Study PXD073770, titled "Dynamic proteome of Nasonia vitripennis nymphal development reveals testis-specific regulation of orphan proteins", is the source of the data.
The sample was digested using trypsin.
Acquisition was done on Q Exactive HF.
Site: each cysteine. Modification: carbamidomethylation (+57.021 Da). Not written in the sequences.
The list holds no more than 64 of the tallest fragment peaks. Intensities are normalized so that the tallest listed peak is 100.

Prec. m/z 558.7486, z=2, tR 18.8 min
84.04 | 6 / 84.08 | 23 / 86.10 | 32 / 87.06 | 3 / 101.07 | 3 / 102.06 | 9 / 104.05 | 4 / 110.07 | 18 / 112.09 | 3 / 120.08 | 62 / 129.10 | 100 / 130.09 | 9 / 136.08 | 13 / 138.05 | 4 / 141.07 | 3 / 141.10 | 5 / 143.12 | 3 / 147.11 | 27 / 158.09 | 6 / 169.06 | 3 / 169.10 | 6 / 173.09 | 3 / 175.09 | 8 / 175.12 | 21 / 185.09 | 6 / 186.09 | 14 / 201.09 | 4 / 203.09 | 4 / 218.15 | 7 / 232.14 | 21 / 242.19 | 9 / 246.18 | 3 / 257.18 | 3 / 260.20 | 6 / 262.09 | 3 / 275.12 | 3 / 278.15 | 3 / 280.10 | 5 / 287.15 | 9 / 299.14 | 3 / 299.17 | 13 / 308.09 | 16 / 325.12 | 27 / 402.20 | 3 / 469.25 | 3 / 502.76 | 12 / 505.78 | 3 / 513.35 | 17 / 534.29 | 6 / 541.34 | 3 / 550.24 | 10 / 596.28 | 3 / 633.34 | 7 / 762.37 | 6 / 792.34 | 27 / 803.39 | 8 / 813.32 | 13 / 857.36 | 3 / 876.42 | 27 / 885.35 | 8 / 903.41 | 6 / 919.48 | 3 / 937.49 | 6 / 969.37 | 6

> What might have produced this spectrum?
FRYECEGR (secure)

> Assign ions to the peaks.
imm F	120.08
y2	232.14
y1	175.12
imm Y	136.08
y6	813.32
parent-NH3^2+	550.24
b2-NH3	287.15
imm E	102.06
b6	885.35
y1-NH3	158.09
imm E-H2O	84.04
a6	857.36
imm R-NH3	112.09
b4	596.28

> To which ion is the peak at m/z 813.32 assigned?
The signal at m/z 813.32 corresponds to y6, namely the last 6 residues (YECEGR), charge 1+.

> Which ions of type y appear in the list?
y1, y2 and y6.

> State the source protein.
RHD domain-containing protein (A0A7M7QDN9), residues 70 to 77; number of other genes with the same peptide: 1.

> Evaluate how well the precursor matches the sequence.
Using the theoretical m/z of 558.7482, one obtains an error of +0.7 ppm.